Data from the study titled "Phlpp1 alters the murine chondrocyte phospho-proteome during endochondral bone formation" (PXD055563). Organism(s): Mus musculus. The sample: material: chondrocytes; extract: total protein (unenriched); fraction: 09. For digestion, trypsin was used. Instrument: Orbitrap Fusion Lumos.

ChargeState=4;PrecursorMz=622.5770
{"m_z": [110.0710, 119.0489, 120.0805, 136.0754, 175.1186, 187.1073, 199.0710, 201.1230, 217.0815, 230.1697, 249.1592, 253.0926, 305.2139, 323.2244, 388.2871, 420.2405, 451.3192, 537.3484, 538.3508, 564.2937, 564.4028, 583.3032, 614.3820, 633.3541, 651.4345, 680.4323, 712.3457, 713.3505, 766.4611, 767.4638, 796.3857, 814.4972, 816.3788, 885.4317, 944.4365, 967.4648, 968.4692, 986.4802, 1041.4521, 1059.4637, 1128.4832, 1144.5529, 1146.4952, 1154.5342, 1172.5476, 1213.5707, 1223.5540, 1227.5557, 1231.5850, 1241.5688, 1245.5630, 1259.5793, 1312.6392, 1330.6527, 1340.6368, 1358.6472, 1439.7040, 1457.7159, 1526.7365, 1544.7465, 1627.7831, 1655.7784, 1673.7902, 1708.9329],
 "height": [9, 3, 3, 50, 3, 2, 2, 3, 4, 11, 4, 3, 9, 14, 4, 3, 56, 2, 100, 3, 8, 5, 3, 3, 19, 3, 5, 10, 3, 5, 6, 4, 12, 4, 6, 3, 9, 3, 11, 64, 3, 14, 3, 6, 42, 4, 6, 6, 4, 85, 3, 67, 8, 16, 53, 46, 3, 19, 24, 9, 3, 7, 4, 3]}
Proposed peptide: [TMTpro]-HDSGDQDISVVSEYISK[TMTpro], probability 99%
Modified residues: a TMTpro tag on the N-terminus and a TMTpro tag on K17; Elemental formula: C95[13C]14H173N23[15N]4O38; Error: +0.1 ppm; Intensity explained: 82%; Source protein: 5'-nucleotidase (Nt5e, Q61503); Protein positions: 520-536; Observed mass: 2486.279 Da
Ion assignments: 110.0710: immonium H, 136.0754: immonium Y, 187.1073: int SV, 199.0710: int SE-H2O, 201.1230: int IS, 217.0815: int SE, 305.2139: intact tag, 451.3192: y1, 538.3508: y2, 651.4345: y3, 814.4972: y4, 816.3788: b5, 944.4365: b6, 1041.4521: b7-H2O, 1059.4637: b7, 1144.5529: a8, 1154.5342: b8-H2O, 1172.5476: b8, 1231.5850: a9, 1241.5688: b9-H2O, 1259.5793: b9, 1330.6527: a10, 1340.6368: b10-H2O, 1358.6472: b10, 1439.7040: b11-H2O, 1457.7159: b11, 1526.7365: b12-H2O, 1544.7465: b12, 1655.7784: b13-H2O, 1673.7902: b13